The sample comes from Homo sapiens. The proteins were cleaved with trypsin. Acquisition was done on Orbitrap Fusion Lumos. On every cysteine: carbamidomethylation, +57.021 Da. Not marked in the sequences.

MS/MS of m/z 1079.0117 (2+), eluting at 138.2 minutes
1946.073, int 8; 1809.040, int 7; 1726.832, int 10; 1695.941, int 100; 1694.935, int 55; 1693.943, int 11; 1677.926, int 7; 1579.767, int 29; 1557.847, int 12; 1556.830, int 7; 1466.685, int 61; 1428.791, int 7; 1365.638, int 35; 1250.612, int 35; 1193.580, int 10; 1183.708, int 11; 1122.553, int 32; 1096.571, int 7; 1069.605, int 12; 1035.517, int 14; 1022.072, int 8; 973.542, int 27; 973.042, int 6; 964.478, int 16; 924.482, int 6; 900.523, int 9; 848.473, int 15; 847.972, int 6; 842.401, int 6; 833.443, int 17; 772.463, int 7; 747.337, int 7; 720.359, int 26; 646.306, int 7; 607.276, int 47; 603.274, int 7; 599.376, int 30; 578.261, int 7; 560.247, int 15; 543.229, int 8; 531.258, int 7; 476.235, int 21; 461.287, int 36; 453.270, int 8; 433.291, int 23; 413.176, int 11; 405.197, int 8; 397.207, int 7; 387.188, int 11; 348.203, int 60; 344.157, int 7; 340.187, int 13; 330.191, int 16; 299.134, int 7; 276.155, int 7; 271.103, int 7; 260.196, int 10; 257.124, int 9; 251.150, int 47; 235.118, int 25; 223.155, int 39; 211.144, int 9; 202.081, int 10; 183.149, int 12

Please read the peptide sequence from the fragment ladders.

The precursor at m/z 1079.0117 with charge 2+ has a neutral mass of 2156.009 Da.

y series from the C-terminal end, starting value H2O + H+ (19.018):
y2 276.155: +257.137 = a gap that may be E + K, or R + T (this step gives no order)
y3 405.197: +129.042 = E
y4 476.235: +71.038 = A
y5 607.276: +131.041 = M
y6 720.359: +113.083 = L/I
y7 833.443: +113.084 = L/I
y8 964.478: +131.035 = M
y9 1035.517: +71.039 = A
y10 1122.553: +87.036 = S
y11 1193.580: +71.027 = A
y12 1250.612: +57.032 = G
y13 1365.638: +115.026 = D
y14 1466.685: +101.047 = T
y15 1579.767: +113.082 = L/I
y16 1726.832: +147.065 = F
Step from the final y ion to the whole peptide (MH+): 430.18 = a gap, not read here

Here is the b series, read from the N-terminus and starting from a proton (1.007):
b 257.124: +256.117 = a mass that would fit Q + Q
b 344.157: +87.033 = S
b 578.261: +234.104 = a gap that may be A + Y, or F + S, or H + P (this step gives no order)

From b 344.157, y 1726.832 and the neutral mass: 87.03 = S

The steps fix <gap 256.117>SSFLTDGASAMLLMAE<gap 257.137>, where a mass stands for residues that they leave open. Mass does not tell L from I, so L stands for either.

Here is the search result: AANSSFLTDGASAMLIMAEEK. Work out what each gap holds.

AAN weighs 256.117, for the gap of 256.117.
EK weighs 257.138, for the gap of 257.137.
Whole peptide: calculated 2156.013 Da, measured 2156.009.

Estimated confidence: 99%
Fragment annotation: 1466.69 -> y14, 607.28 -> y5, 1365.64 -> y13, 1250.61 -> y12, 1122.55 -> y10, 1579.77 -> y15, 720.36 -> y6, 476.24 -> y4, 833.44 -> y7, 964.48 -> y8, 560.25 -> b6-H2O, 1035.52 -> y9, 387.19 -> y3-H2O, 413.18 -> b5-H2O, 1193.58 -> y11, 1726.83 -> y16, 257.12 -> b3, 405.20 -> y3, 578.26 -> b6, 276.16 -> y2, 344.16 -> b4